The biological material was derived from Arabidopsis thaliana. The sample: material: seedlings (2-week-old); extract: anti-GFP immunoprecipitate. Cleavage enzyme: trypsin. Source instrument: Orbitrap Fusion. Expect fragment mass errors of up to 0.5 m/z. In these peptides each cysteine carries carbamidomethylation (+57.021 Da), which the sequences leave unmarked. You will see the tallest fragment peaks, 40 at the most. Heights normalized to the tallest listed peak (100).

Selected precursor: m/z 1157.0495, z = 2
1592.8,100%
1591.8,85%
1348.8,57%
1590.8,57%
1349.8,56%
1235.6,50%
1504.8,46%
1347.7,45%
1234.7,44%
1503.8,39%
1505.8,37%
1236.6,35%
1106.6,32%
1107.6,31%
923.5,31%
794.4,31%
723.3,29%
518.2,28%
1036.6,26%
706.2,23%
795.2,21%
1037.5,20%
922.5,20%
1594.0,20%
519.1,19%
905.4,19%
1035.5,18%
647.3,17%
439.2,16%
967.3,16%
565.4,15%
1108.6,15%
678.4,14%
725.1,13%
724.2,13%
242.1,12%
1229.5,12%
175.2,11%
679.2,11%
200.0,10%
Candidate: GCYDNISGVIQALQFETNQR
Est. probability: 0.99
Could also be: none
Chemical formula: C98H153N29O34S; Error: -0.5 ppm; Share of listed intensity explained: 38%; Backbone bonds with an ion: 12 of 19; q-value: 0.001; Precursor neutral mass: 2312.084 Da
Fragment assignments: y14 at 1590.8, y11 at 1347.7, y10 at 1234.7, y13 at 1503.8, y9 at 1106.6, y6 at 794.4, b6 at 723.3, y4 at 518.2, b6-NH3 at 706.2, y7 at 922.5, y7-NH3 at 905.4, y8 at 1035.5, y5 at 647.3, y17²⁺ at 967.3, b6+i at 724.2, y1 at 175.2, b2-H2O at 200.0